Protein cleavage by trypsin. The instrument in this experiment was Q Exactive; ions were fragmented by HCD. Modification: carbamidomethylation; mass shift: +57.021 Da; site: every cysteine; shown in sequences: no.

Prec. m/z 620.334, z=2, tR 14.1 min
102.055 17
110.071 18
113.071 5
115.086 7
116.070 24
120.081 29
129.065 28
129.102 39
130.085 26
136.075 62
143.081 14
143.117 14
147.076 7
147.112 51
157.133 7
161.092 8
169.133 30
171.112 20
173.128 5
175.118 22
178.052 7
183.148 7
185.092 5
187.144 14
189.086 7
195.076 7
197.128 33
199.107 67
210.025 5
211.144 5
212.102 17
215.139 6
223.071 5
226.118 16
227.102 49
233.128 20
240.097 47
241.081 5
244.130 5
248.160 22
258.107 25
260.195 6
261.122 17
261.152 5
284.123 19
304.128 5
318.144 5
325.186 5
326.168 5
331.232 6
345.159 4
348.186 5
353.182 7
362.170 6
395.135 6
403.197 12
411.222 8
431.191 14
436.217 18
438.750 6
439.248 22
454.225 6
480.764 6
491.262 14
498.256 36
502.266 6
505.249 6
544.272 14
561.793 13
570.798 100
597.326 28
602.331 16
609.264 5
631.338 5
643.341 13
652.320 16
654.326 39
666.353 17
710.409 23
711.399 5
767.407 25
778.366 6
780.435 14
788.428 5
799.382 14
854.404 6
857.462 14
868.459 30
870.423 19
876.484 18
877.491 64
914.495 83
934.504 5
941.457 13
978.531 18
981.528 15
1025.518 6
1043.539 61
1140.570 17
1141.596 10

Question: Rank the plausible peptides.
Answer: VPEGFIVSYTK - firm, 99%

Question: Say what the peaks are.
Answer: immonium E = 102.055, immonium F = 120.081, y1-H2O = 129.102, y1-NH3 = 130.085, immonium Y = 136.075, y1 = 147.112, a2 = 169.133, b2 = 197.128, y2 = 248.160, internal PEG = 284.123, b3 = 326.168, y3 = 411.222, internal PEGF = 431.191, y4 = 498.256, internal PEGFI = 544.272, y10-H2O++ = 561.793, y10++ = 570.798, y5 = 597.326, b6 = 643.341, y6 = 710.409, y8 = 914.495, y9-H2O = 1025.518, y9 = 1043.539

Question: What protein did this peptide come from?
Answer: DUF590 family protein (DDB_G0293626, Q54BH1, Dictyostelium discoideum), residues 139 to 149.